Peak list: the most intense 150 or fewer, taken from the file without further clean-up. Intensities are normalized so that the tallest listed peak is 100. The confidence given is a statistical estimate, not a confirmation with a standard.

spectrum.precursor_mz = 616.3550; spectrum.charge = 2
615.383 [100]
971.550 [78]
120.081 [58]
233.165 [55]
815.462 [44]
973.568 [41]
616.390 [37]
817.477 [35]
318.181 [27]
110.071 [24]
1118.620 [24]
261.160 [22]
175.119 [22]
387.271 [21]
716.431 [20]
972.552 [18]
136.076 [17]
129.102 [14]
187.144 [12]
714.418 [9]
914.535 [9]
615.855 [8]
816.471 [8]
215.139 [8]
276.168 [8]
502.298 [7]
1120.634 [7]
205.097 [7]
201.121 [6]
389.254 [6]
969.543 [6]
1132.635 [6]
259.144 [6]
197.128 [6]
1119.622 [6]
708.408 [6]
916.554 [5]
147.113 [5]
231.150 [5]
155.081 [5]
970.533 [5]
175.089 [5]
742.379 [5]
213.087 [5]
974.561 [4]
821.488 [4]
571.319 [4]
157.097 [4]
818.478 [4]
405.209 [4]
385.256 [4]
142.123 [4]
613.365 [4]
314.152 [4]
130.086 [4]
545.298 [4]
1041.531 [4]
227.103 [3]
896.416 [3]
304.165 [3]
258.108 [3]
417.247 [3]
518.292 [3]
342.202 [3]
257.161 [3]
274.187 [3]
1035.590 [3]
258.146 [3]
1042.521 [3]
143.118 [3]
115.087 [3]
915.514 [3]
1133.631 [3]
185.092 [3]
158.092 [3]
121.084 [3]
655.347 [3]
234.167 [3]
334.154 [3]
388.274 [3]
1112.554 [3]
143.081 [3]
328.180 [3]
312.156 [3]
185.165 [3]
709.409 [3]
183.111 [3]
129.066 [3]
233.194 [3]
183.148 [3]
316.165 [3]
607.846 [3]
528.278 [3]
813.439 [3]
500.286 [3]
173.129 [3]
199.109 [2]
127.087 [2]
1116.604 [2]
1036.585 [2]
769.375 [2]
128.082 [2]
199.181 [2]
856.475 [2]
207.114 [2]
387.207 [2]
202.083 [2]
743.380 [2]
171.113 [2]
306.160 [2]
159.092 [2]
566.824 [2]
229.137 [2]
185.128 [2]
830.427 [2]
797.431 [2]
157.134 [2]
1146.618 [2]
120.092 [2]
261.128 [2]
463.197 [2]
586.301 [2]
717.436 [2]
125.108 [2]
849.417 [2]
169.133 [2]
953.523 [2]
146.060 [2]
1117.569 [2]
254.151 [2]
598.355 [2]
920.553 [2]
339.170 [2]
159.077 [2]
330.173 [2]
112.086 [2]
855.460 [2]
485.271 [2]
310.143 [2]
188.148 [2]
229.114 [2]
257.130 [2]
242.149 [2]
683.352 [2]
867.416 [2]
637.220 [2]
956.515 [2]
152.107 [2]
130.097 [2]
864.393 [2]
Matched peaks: 147.11 y1 +K, 261.16 y2 +N, 318.18 y3 +G, 405.21 y4 +S, 518.29 y5 +I, 655.35 y6 +H, 328.18 y6^2, 849.42 y8 +HG, 1118.62 y10 +LR, 714.42 b6, 914.54 b8 +IS, 971.55 b9 +G, 129.10 y1-H2O, 130.09 y1-NH3, 500.29 y5-H2O, 199.18 a2, 607.85 parent-NH3^2, 258.15 internal ISG, 110.07 immonium H, 112.09 immonium R-NH3, 972.55 b9 13C, 1119.62 y10 13C, 1120.63 y10 13C2
Assignment: ILRHGHISGNK (0.99)
Formula: C53H90N20O14
Mass error: +0.7 ppm
Share of listed intensity explained: 25%
Cleavages seen: 8 of 10
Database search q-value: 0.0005
Source protein: Isoform F of Constitutive coactivator of PPAR-gamma-like protein 1 (FAM120A, Q9NZB2-6)
Location: 497-507
Protein's organism: Homo sapiens
Observed mass: 1230.695 Da

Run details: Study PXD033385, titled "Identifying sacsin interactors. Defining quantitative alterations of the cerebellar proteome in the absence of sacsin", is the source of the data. Species in the dataset: Homo sapiens and Mus musculus. Sample details: strain: C57BL/6; material: cerebellum; genotype: wild type; extract: whole tissue lysate (8 M urea); method: Orbitrap Exploris 480. The peptides result from digestion with trypsin. Fragmented by HCD.